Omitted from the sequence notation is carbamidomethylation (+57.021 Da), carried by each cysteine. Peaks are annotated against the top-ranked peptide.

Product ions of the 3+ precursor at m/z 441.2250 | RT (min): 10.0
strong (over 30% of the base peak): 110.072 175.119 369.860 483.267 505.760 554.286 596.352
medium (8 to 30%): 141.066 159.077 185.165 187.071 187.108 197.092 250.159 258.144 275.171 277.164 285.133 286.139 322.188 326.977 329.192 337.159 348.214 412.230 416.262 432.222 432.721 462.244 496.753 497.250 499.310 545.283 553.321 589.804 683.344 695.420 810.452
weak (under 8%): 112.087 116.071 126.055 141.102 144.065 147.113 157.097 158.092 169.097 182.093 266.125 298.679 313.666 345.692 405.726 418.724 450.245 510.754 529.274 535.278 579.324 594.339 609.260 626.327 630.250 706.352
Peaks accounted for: 175.119 y1, 499.310 y4, 250.159 y4(2+), 462.244 y8(2+), 505.760 y9(2+), 554.286 y10(2+), 369.860 y10(3+), 589.804 y11(2+), 144.065 b1, 158.092 y1-17, 496.753 y9-18(2+), 497.250 y9-17(2+), 545.283 y10-18(2+), 197.092 b2-18, 116.071 a1, 187.108 a2, 141.066 int. GT-18, 141.102 int. AP-28, 159.077 int. GT, 169.097 int. AP, 609.260 int. PSGTHE, 110.072 immonium H, 112.087 immonium R-17
Peptide call: [Acetyl]-TAPSGTHEPARR, confident
Chemical formula: C54H88N20O19
Precursor mass error: -0.2 ppm
Bond coverage: 6 of 11

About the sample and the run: In terms of species, the sample is from Frankia alni ACN14a. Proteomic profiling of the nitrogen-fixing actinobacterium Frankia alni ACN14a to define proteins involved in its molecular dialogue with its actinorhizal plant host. Peptides were produced with trypsin as the protease. Acquisition was done on Q Exactive.